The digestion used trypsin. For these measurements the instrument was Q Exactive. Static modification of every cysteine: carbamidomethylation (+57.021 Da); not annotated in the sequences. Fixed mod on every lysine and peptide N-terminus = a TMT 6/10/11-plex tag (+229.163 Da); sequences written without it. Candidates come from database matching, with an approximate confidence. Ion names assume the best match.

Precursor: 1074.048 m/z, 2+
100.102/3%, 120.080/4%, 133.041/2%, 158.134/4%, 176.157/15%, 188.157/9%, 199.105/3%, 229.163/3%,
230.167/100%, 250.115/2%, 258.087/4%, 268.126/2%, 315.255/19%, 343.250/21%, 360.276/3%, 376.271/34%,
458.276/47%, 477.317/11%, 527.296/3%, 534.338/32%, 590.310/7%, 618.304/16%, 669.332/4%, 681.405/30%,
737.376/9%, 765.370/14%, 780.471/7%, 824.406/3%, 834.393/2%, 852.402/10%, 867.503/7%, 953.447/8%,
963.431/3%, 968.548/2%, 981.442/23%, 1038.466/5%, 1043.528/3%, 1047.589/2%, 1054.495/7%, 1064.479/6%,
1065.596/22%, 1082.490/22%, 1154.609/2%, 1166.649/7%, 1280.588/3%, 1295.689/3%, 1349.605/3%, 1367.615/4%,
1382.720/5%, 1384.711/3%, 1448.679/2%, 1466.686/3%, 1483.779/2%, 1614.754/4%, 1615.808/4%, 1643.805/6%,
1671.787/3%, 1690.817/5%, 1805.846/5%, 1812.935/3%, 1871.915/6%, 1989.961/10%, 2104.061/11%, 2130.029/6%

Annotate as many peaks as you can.
376.27 is y1; 477.32 is y2; 534.34 is y3; 681.41 is y4; 780.47 is y5; 867.50 is y6; 968.55 is y7; 1065.60 is y8; 1166.65 is y9; 1295.69 is y10; 1382.72 is y11; 343.25 is b1; 458.28 is b2; 618.30 is b3; 765.37 is b4; 852.40 is b5; 981.44 is b6; 1082.49 is b7; 1280.59 is b9; 1367.62 is b10; 1466.69 is b11; 1047.59 is y8-H2O; 834.39 is b5-H2O; 963.43 is b6-H2O; 1064.48 is b7-H2O; 1349.61 is b10-H2O; 1448.68 is b11-H2O; 315.26 is a1; 590.31 is a3; 737.38 is a4; 824.41 is a5; 953.45 is a6; 1054.50 is a7; 199.11 is TP internal; 120.08 is Imm-F; 133.04 is Imm-C(cam); 230.17 is intact tag

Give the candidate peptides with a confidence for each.
#1 IDCFSETPTSVFGTK, confident

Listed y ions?
y1, y2, y3, y4, y5, y6, y7, y8, y9, y10 and y11.

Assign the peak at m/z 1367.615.
m/z 1367.615 = b10; the first 10 residues (IDCFSETPTS), charge 1+.

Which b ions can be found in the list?
b1, b2, b3, b4, b5, b6, b7, b9, b10 and b11.